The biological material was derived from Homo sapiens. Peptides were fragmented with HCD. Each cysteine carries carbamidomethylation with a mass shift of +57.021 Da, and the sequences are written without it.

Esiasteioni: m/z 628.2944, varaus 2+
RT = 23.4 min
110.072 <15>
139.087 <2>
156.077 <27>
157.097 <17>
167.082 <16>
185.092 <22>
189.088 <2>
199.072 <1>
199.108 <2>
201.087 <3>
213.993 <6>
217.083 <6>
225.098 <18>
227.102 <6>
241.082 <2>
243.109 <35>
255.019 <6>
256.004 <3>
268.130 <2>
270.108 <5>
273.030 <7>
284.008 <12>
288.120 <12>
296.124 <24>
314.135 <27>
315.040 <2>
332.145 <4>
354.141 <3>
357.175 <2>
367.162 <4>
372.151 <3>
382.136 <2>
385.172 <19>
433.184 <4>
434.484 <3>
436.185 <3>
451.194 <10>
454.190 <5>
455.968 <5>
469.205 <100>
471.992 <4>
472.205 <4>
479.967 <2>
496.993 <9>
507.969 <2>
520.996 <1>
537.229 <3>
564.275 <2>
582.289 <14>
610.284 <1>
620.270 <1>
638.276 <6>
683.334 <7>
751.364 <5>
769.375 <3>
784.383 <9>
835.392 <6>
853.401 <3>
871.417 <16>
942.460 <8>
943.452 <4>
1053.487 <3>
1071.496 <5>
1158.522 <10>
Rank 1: PSEASTTLPESH [0.99]
Modified residues: none
Formula: C52H82N14O22
Explained intensity: 82%
Bond coverage: 11 of 11
Species: Homo sapiens
Precursor neutral mass: 1254.574 Da
Explained peaks: imm. H = 110.072 | y1 = 156.077 | a2 = 157.097 | b2-H2O = 167.082 | b2 = 185.092 | int(ST) = 189.088 | int(SE-H2O) = 199.072 | int(PE-CO) = 199.108 | int(EA) = 201.087 | int(SE) = 217.083 | y2-H2O = 225.098 | int(PE) = 227.102 | y2 = 243.109 | int(SEA-H2O) = 270.108 | int(SEA) = 288.120 | b3-H2O = 296.124 | b3 = 314.135 | y3-H2O = 354.141 | a4 = 357.175 | b4-H2O = 367.162 | y3 = 372.151 | b4 = 385.172 | y4-H2O = 451.194 | b5-H2O = 454.190 | y4 = 469.205 | b5 = 472.205 | y5-H2O = 564.275 | y5 = 582.289 | y6 = 683.334 | b8-H2O = 769.375 | y7 = 784.383 | y8-H2O = 853.401 | y8 = 871.417 | y9 = 942.460 | y10-H2O = 1053.487 | y10 = 1071.496 | y11 = 1158.522